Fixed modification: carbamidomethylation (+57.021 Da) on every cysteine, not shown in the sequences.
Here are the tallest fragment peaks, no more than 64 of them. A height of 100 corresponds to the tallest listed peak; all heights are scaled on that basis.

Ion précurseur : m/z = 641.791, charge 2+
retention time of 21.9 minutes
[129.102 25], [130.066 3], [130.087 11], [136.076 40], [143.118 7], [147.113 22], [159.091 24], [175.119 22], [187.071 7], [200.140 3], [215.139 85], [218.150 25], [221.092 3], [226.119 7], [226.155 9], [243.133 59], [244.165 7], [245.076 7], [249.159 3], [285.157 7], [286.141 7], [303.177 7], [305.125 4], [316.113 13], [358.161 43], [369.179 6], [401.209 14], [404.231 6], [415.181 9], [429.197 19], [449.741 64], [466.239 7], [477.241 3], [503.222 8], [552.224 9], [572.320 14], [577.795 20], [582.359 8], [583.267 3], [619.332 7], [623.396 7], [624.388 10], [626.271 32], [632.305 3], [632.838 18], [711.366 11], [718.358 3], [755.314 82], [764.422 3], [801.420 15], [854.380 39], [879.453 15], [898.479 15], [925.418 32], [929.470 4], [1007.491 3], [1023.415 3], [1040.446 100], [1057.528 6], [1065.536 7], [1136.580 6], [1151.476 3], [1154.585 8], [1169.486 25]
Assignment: IEDAVECYQR (99%)
Bonds covered: 9 of 9
Stretches of unproven order: none
Peaks accounted for: 1040.45 = y8, 215.14 = a2, 755.31 = y5, 243.13 = b2, 358.16 = b3, 136.08 = immonium Y, 854.38 = y6, 626.27 = y4, 925.42 = y7, 1169.49 = y9, 175.12 = y1, 429.20 = b4, 316.11 = int. EDA, 415.18 = int. EDAV, 303.18 = y2, 466.24 = y3, 187.07 = int. DA, 286.14 = int. DAV, 245.08 = int. ED, 1023.42 = y8-NH3, 1151.48 = y9-H2O

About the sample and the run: Species of origin: Psylliodes chrysocephalus. Conditions of this sample: material: whole body, adult females (pool of 4). The protein sample was treated with trypsin for digestion. For these measurements the instrument was Q Exactive and fragmentation was done by HCD.